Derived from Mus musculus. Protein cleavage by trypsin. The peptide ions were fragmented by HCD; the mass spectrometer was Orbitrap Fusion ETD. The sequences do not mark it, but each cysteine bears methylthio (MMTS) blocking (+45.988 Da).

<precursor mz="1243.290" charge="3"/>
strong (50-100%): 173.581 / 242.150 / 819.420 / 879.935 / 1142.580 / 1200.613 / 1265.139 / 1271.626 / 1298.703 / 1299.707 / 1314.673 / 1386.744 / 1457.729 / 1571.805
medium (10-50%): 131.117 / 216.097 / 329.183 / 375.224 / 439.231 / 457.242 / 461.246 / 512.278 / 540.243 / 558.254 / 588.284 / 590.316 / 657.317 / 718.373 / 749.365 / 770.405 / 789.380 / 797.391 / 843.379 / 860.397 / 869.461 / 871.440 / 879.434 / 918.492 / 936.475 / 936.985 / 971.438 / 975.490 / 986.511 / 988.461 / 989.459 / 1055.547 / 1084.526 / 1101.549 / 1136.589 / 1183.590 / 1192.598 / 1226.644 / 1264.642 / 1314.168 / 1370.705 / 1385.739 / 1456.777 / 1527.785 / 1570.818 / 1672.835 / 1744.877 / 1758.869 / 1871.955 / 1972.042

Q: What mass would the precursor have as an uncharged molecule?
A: 3726.848 Da, i.e. (m/z − 1.00728) × 3.

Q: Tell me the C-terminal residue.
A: Lysine (K)

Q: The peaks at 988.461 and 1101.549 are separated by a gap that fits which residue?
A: A gap of 113.088 fits leucine or isoleucine (L/I), residue mass 113.084.

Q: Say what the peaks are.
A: {"int QS": 216.097, "b_2": 242.150, "b_3": 329.183, "y_3": 375.224, "b_4-H2O": 439.231, "b_4": 457.242, "b_5": 588.284, "y_5": 590.316, "y_6": 718.373, "y_7": 819.420, "b_8-NH3": 843.379, "b_8": 860.397, "y_15-NH3++": 871.440, "y_15++": 879.935, "y_8": 918.492, "y_16++": 936.475, "y_16++ isotope": 936.985, "b_9-NH3": 971.438, "b_9": 988.461, "b_9 isotope": 989.459, "y_9": 1055.547, "b_10-NH3": 1084.526, "b_10": 1101.549, "y_10": 1142.580, "b_11-NH3": 1183.590, "b_11": 1200.613, "y_22++": 1264.642, "y_22++ isotope": 1265.139, "y_11": 1271.626, "y_23++": 1314.168, "y_23++ isotope": 1314.673, "y_24++": 1370.705, "b_13": 1457.729, "y_28++": 1570.818, "y_15": 1758.869, "y_16": 1871.955}

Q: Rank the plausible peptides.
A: LQSQMSGQQLVEQSNVVLSTLWESHVTQSQVEK
Conf.: 0.99

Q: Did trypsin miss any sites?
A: None.

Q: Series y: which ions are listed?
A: y3, y5, y6, y7, y8, y9, y10, y11, y15, y16, y22, y23, y24 and y28.

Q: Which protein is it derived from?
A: Bifunctional coenzyme A synthase (Coasy, Q9DBL7), residues 514 to 546.

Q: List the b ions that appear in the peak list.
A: b2, b3, b4, b5, b8, b9, b10, b11 and b13.